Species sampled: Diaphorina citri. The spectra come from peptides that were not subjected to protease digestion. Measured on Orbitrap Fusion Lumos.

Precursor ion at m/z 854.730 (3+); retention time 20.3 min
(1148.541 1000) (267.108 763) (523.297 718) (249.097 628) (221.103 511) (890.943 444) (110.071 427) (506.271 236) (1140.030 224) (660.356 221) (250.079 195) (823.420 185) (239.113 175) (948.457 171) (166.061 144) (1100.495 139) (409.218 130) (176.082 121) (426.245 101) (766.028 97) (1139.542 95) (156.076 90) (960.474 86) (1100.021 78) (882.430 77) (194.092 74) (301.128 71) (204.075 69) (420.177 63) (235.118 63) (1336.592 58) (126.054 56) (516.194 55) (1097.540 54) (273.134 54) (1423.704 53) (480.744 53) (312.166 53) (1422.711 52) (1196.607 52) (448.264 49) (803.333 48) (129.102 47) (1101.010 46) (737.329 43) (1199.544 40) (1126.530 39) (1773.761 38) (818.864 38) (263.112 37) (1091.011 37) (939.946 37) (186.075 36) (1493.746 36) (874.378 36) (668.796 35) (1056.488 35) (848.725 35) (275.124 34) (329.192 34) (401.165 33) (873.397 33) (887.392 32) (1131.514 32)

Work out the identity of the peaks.
  110.071 immonium H
  235.118 internal HP
  239.113 a2
  249.097 b2-H2O
  267.108 b2
  273.134 internal HY-CO
  275.124 internal HH
  301.128 internal HY
  312.166 y3-NH3
  329.192 y3
  401.165 internal PSTD
  409.218 y4-NH3
  426.245 y4
  448.264 internal PPPR
  480.744 y8++
  506.271 y5-NH3
  516.194 internal PSTDD
  523.297 y5
  660.356 y6
  766.028 y20+++
  823.420 y7
  848.725 prec-H2O+++
  882.430 y15-NH3++
  890.943 y15++
  939.946 y16-NH3++
  948.457 y16++
  960.474 y8
  1056.488 y18++
  1091.011 y19-H2O++
  1097.540 y9
  1100.021 y19++
  1139.542 y20-H2O++
  1140.030 y20-NH3++
  1148.541 y20++
  1196.607 y10
  1422.711 y12
  1423.704 y12 13C
  1493.746 y13

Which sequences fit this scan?
* EHPSTDDMRAPEVHHYHPPPRG: 99%